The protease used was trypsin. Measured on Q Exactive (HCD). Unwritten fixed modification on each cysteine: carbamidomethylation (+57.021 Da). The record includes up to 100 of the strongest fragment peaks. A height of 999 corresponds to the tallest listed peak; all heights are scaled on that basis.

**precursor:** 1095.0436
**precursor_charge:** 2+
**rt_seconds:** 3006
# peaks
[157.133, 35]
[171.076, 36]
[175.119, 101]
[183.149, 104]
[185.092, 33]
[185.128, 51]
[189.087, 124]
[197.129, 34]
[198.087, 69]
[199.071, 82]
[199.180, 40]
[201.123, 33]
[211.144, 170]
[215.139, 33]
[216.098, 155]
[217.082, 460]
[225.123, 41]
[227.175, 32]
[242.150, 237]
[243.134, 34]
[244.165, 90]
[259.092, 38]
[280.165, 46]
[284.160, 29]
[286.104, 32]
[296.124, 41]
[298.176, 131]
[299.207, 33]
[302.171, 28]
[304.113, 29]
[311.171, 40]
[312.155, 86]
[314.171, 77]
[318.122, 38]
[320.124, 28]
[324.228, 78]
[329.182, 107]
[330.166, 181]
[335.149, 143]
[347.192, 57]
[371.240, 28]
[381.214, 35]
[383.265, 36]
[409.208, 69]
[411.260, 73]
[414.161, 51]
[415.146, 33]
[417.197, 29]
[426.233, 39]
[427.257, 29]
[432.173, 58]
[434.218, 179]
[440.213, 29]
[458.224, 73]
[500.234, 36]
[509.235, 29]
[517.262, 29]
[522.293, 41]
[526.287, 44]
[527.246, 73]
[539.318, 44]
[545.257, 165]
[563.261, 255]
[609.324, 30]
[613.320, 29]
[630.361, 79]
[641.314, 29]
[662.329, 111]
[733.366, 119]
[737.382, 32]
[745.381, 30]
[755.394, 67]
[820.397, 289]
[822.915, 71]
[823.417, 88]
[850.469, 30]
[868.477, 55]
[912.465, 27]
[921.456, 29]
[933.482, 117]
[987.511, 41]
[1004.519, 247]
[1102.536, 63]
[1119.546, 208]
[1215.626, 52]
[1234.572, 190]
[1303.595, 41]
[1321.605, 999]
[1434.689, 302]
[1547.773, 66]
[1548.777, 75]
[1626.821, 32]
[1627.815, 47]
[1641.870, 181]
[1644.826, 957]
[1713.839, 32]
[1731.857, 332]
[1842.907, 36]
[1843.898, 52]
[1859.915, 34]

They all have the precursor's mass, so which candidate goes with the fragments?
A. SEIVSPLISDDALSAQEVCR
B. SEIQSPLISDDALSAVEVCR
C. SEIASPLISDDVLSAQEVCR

B, sequence SEIQSPLISDDALSAVEVCR.

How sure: 99%
Peak annotations:
* 157.13 = int(AL-28)
* 175.12 = y1
* 183.15 = int(PL-28)
* 185.09 = int(SP)
* 185.13 = int(AL)
* 189.09 = a2
* 198.09 = int(QS-18)
* 199.07 = b2-18
* 199.18 = int(LI-28)
* 201.12 = int(IS)
* 211.14 = int(PL)
* 215.14 = int(EI-28)
* 216.10 = int(QS)
* 217.08 = b2
* 225.12 = int(EI-18)
* 227.18 = int(LI)
* 242.15 = int(IQ)
* 243.13 = int(EI)
* 280.17 = int(SPL-18)
* 298.18 = int(SPL)
* 302.17 = a3
* 311.17 = int(IQS-18)
* 312.16 = b3-18
* 318.12 = y2-17
* 324.23 = int(PLI)
* 329.18 = int(IQS)
* 330.17 = b3
* 335.15 = y2
* 411.26 = int(SPLI)
* 426.23 = int(IQSP)
* 434.22 = y3
* 440.21 = b4-18
* 458.22 = b4
* 517.26 = a5
* 526.29 = int(PLISD)
* 527.25 = b5-18
* 545.26 = b5
* 563.26 = y4
* 641.31 = int(PLISDD)
* 662.33 = y5
* 733.37 = y6
* 737.38 = b7-18
* 755.39 = b7
* 820.40 = y7
* 822.92 = y15^2
* 823.42 = y15^2+i
* 850.47 = b8-18
* 868.48 = b8
* 921.46 = y17-18^2
* 933.48 = y8
* 1004.52 = y9
* 1119.55 = y10
* 1234.57 = y11
* 1303.60 = y12-18
* 1321.61 = y12
* 1434.69 = y13
* 1547.77 = y14
* 1548.78 = y14+i
* 1626.82 = b16
* 1627.82 = b16+i
* 1644.83 = y15
* 1713.84 = y16-18
* 1731.86 = y16
* 1859.92 = y17